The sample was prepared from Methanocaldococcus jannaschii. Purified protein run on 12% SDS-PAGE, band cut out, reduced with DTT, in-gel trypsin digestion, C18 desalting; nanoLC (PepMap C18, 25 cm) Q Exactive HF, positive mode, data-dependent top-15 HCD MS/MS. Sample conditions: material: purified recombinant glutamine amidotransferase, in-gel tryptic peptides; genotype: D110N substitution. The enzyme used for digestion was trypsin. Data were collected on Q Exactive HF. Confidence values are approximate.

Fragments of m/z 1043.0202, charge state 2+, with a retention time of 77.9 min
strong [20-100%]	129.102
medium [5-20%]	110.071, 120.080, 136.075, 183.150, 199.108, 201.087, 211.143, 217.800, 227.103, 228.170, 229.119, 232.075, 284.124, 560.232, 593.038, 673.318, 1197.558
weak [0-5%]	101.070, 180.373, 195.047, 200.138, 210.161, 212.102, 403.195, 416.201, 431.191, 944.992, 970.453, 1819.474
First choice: KVPEGFEILAHSDICQVEA (0.60)
Fragment assignments:
* 101.07 = imm Q
* 110.07 = imm H
* 120.08 = imm F
* 201.09 = y2-H2O
* 210.16 = b2-H2O
* 211.14 = b2-NH3
* 228.17 = b2
* 970.45 = y18-NH3++